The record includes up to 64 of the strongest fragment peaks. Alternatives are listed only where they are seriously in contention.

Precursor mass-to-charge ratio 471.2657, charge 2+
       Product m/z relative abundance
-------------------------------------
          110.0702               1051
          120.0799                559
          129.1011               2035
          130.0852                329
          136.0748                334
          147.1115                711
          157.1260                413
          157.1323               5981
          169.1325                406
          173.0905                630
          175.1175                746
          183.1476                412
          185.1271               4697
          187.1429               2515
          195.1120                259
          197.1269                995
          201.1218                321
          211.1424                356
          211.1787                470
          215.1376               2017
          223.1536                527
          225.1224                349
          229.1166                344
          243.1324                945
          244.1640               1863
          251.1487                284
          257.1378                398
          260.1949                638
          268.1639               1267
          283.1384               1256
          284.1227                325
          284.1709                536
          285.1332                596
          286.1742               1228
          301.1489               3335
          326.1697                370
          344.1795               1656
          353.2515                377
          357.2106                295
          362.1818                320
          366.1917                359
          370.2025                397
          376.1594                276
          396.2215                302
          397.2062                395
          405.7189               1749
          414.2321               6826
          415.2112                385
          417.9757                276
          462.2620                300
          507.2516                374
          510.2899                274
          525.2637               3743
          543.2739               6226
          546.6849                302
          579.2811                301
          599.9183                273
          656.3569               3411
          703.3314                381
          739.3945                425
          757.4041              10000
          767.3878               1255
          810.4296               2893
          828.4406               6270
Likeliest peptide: IATLEID(-18.01)GK
Confidence: very likely, 90%
Modifications: dehydration on D7
Calculated monoisotopic mass: 940.5229 Da
Mass error: -6.5 ppm
Explained intensity: 82%
Precursor neutral mass: 940.517 Da
Residues whose order the peaks leave open: D7-G8
Marked peaks: 129.1011 -> y1-18; 130.0852 -> y1-17; 147.1115 -> y1; 157.1323 -> a2; 173.0905 -> internal-AT; 185.1271 -> b2; 187.1429 -> internal-TL-28; 197.1269 -> internal-TL-18; 215.1376 -> internal-TL; 225.1224 -> internal-LE-18; 243.1324 -> internal-LE; 268.1639 -> b3-18; 283.1384 -> y3-18; 284.1227 -> y3-17; 286.1742 -> b3; 301.1489 -> y3; 326.1697 -> internal-TLE-18; 344.1795 -> internal-TLE; 370.2025 -> y7-18(2+); 396.2215 -> y4-18; 397.2062 -> y4-17; 405.7189 -> y8-18(2+); 414.2321 -> y4; 462.2620 -> p-18(2+); 510.2899 -> b5-18; 525.2637 -> y5-18; 543.2739 -> y5; 656.3569 -> y6; 739.3945 -> y7-18; 757.4041 -> y7; 810.4296 -> y8-18; 828.4406 -> y8

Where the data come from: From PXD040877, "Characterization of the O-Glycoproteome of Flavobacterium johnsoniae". The sample comes from Flavobacterium johnsoniae UW101. The sample: strain: UW101; material: soluble fraction; extract: SDS-PAGE gel bands, trypsin digest. The sample was digested using trypsin. Instrument | Orbitrap Fusion Lumos.